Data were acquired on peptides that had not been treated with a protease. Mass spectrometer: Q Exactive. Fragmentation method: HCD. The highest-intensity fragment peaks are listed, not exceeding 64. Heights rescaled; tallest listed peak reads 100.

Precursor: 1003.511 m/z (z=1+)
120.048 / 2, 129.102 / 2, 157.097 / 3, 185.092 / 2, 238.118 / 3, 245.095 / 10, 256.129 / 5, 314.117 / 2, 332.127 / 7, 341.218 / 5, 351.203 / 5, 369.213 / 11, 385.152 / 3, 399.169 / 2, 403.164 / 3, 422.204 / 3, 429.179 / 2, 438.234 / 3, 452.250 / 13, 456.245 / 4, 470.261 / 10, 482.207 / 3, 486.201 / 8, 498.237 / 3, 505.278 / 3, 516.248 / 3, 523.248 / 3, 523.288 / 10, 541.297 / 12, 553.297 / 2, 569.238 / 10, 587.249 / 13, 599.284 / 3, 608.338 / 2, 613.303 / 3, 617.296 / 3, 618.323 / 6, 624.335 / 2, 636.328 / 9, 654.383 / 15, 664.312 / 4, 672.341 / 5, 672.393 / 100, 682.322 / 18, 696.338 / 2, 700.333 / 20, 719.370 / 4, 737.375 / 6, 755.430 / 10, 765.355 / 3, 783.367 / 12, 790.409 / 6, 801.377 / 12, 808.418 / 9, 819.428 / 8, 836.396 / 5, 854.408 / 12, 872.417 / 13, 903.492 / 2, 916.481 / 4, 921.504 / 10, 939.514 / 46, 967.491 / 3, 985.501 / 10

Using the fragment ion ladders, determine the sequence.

Precursor at m/z 1003.511 and 1+, hence neutral mass 1002.504 Da.

The y ions, taken from the C-terminus, build up from water plus a proton (19.018):
y ion 672.393: +653.375 = an unresolved gap
y ion 819.428: +147.035 = M(+15.99)
y ion 916.481: +97.053 = P
End of the y ladder to MH+: 87.03 = S

The b ions, taken from the N-terminus, build up from a proton (1.007):
b2 185.092: +184.085 = possibly P + S (order not shown)
b3 332.127: +147.035 = M(+15.99)
b4 429.179: +97.052 = P
b5 486.201: +57.022 = G
b6 587.249: +101.048 = T
b7 700.333: +113.084 = L/I
b8 801.377: +101.044 = T
b9 872.417: +71.040 = A
End of the b ladder to MH+ - H2O: 113.08 = L/I

Matched to SPM[Oxidation]PGTLTAL, 1002.506 Da calc. The ladders do not distinguish L from I.

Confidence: confident
Fragment ions: 672.39 y7, 819.43 y8, 916.48 y9, 185.09 b2, 332.13 b3, 429.18 b4, 486.20 b5, 587.25 b6, 700.33 b7, 801.38 b8, 872.42 b9, 654.38 y7-H2O, 755.43 y8-CH4SO, 422.20 b5-CH4SO, 523.25 b6-CH4SO, 569.24 b6-H2O, 682.32 b7-H2O, 783.37 b8-H2O, 808.42 b9-CH4SO, 854.41 b9-H2O, 157.10 a2, 672.34 a7, 939.51 precursor-CH4SO, 985.50 precursor-H2O, 238.12 internal-PGT-H2O, 245.10 internal-PM[Oxidation], 256.13 internal-PGT, 369.21 internal-PGTL, 399.17 internal-PM[Oxidation]PG, 403.16 internal-M[Oxidation]PGT, 470.26 internal-PGTLT, 541.30 internal-PGTLTA, 613.30 internal-PM[Oxidation]PGTL